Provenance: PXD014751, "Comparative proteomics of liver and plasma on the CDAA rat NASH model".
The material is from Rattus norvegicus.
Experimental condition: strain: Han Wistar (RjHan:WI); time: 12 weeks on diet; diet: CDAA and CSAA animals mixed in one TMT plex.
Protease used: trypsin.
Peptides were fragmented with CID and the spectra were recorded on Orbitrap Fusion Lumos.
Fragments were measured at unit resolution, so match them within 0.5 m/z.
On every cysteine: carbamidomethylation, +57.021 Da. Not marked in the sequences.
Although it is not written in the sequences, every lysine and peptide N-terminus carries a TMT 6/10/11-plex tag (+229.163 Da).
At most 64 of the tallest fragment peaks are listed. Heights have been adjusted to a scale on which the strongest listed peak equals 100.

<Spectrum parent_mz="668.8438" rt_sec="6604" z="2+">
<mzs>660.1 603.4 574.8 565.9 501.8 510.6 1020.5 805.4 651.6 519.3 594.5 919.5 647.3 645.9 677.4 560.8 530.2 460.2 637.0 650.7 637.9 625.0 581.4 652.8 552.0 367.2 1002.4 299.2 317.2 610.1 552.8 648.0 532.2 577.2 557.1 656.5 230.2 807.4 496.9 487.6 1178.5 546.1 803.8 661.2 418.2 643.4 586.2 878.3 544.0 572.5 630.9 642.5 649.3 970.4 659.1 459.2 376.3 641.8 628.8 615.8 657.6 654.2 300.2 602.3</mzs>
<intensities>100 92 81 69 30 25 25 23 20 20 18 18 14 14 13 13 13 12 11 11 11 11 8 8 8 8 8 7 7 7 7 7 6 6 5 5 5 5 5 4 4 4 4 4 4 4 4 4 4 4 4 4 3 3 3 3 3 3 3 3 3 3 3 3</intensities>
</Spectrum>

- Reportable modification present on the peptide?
  No modification to report.

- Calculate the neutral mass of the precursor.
  Multiplying (m/z − 1.00728) by 2 gives a neutral mass of 1335.673 Da.

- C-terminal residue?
  Leucine or isoleucine, symbol L/I.

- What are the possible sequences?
  HYFQNTQGL
Est. probability: 0.99
Other candidates: none

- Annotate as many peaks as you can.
  299.2: y3-18, 317.2: y3, 367.2: b1, 418.2: y4, 460.2: b5^2+, 530.2: b2, 532.2: y5, 565.9: b7-18^2+, 574.8: b7^2+, 603.4: b8^2+, 643.4: y6-17, 649.3: a3, 660.1: prec-18^2+, 677.4: b3, 805.4: b4, 807.4: y7, 919.5: b5, 970.4: y8, 1002.4: b6-18, 1020.5: b6

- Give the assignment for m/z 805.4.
  m/z 805.4 is labelled b4, which refers to the first 4 residues (HYFQ), charge 1+.